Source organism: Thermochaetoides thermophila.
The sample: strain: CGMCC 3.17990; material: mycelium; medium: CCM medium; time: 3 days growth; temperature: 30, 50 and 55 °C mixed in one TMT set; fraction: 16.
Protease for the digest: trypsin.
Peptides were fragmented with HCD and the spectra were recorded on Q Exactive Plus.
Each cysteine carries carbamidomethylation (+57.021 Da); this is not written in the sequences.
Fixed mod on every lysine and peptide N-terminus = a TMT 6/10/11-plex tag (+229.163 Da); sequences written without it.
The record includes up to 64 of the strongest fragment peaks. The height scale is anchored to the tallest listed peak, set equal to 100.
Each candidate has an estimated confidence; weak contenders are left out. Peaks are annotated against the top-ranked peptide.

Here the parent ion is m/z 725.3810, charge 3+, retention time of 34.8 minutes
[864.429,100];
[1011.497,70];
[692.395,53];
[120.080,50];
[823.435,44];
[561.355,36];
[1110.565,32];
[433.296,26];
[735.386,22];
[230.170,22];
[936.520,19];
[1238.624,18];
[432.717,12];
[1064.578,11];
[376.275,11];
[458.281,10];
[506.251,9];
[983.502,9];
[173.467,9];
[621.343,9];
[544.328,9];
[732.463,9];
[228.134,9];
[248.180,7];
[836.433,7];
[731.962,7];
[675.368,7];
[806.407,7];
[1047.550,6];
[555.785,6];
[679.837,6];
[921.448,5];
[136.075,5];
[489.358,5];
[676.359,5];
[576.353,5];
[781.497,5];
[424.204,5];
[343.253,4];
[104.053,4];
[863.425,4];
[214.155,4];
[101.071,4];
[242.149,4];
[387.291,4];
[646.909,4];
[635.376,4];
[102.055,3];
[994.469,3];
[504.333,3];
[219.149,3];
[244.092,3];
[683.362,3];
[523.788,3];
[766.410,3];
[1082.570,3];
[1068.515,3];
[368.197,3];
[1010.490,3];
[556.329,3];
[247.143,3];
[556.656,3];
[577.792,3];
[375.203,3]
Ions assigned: no ion series assigned
Putative peptide: no peptide assigned